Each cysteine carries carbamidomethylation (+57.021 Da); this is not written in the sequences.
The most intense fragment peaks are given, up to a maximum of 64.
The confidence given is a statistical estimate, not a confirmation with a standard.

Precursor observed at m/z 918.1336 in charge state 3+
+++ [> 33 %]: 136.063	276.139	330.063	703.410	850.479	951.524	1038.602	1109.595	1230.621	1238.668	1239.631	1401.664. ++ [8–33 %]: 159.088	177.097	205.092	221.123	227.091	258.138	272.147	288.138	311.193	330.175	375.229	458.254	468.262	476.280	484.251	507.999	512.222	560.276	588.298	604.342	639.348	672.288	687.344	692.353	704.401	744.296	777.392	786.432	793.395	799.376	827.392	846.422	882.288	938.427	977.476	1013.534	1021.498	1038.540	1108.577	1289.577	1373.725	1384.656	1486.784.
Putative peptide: GFAWLDTGTHDSLIEASTFVQTVEK
Certainty: 90%
Chemical formula: C124H186N30O41; Matched intensity: 32%; Source protein: Glucose-1-phosphate thymidylyltransferase 2 (rffH, P61887); Residues: 218-242; Residues the ladder does not order: G1-A3, W4-L13, I14-E15, A16-S17, V23-K25
Annotated peaks:
ion	m/z
b3+	276.139
y3+	375.229
y4+	476.280
y5+	604.342
y6+	703.410
y7+	850.479
y8+	951.524
y10+	1109.595
y22-NH3++	1230.621
b13+	1401.664

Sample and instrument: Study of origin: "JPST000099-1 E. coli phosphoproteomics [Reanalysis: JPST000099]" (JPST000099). Organism(s): Escherichia coli. The peptides result from digestion with trypsin. What were the spectra measured on? TripleTOF 5600.